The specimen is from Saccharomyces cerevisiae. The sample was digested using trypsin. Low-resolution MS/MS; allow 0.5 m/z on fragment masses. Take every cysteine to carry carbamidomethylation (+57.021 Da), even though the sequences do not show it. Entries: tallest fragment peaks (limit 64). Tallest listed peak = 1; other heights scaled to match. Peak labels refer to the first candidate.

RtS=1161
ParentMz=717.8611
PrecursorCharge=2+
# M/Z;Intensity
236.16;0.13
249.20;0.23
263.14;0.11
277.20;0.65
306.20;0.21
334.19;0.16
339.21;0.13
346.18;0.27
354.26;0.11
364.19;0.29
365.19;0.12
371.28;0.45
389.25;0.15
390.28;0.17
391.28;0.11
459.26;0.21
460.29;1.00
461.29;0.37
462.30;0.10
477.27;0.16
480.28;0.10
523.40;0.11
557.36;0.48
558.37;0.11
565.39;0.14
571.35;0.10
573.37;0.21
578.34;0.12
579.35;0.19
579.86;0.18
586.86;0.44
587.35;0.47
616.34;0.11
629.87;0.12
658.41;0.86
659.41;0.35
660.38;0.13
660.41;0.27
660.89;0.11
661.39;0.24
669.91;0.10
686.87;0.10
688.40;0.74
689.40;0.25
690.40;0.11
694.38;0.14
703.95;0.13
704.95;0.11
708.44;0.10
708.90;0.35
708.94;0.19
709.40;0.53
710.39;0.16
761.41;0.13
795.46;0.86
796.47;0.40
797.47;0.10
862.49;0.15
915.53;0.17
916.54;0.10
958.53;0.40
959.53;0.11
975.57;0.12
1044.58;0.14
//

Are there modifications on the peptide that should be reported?
No.

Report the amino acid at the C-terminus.
Arginine, i.e. R.

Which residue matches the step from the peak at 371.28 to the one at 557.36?
Peak-to-peak difference 186.08; matches tryptophan (W), residue mass 186.08.

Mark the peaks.
y3 (371.28) | y4 (557.36) | y5 (658.41) | y6 (795.46) | y7 (958.53) | y9^2 (586.86) | b2 (263.14) | b3 (364.19) | b4 (477.27) | y3-NH3 (354.26) | b3-H2O (346.18) | b4-H2O (459.26) | prec-H2O^2 (708.90) | y4+i (558.37) | y5+i (659.41) | y6+i (796.47) | y7+i (959.53)

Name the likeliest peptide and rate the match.
DFTLYHTWPVR
Chance of being right: 0.99

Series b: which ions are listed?
b2, b3 and b4.